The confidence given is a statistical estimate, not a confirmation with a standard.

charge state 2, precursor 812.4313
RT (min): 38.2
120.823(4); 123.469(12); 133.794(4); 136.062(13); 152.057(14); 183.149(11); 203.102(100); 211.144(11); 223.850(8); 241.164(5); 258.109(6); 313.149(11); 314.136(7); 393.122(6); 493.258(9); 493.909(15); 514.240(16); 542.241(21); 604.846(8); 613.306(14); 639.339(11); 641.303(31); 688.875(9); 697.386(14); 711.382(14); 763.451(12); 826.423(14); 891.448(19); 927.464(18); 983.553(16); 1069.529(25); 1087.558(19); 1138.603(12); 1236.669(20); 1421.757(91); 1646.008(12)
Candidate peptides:
1. GEAFHVGKTPIVGQPS (probable, 90%)
Mods: none
Chemical formula: C73H114N20O22
Theoretical neutral mass: 1622.8417 Da
Error: +3.9 ppm
Share of listed intensity explained: 66%
Bond coverage: 7 of 15
Protein: Alpha-2-HS-glycoprotein (AHSG, P12763)
Protein's organism: Bos taurus
Peak assignments: int(PI-CO) (183.149), y2 (203.102), int(PI) (211.144), b3 (258.109), y3-H2O (313.149), y3-NH3 (314.136), a5 (514.240), b5 (542.241), a6 (613.306), b6 (641.303), y7 (697.386), b14 2+ (711.382), b8 (826.423), b9 (927.464), y10 (983.553), b12 (1236.669), b14 (1421.757)

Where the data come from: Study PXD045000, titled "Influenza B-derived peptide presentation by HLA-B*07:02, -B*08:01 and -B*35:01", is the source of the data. This one is from Homo sapiens. Enzyme field: none; sample not digested. Note that the instrument was Q Exactive.